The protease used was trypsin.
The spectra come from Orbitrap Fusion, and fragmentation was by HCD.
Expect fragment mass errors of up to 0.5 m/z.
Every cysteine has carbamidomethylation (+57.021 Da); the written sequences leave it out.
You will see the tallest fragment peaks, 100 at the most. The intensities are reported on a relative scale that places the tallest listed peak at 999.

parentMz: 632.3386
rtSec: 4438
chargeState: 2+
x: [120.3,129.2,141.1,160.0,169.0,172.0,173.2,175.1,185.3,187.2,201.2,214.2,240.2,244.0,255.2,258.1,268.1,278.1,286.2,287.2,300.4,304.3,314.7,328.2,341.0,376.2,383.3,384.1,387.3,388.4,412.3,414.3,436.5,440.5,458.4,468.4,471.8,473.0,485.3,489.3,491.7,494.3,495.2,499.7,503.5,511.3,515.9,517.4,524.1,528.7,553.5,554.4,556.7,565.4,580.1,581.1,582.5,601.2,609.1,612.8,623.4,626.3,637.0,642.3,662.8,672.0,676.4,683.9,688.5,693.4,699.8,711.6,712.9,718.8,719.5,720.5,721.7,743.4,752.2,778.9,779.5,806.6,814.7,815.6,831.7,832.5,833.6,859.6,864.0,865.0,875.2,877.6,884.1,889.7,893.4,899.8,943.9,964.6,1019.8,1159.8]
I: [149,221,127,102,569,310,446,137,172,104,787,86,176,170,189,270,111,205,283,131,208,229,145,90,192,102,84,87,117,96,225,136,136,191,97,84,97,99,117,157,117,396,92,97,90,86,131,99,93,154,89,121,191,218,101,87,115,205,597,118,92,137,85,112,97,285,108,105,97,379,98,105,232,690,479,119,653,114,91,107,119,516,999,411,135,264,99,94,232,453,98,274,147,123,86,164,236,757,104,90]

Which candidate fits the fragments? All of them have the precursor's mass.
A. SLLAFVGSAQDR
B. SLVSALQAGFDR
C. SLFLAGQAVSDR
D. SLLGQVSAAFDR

B. Looking at matched b and y ions, we get 6 for A, 12 for B, 3 for C and 6 for D.

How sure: 0.99
Explained peaks: b2 = 201.2; y9 = 964.6; y7 = 806.6; a2 = 173.2; y4 = 494.3; y6 = 693.4; y8 = 877.6; y5 = 565.4; b3 = 300.4; b5-18 = 440.5; imm. F = 120.3; y1 = 175.1; b4 = 387.3; b5 = 458.4; y4 isotope = 495.2; precursor-18^2+ = 623.4; b6-18 = 553.5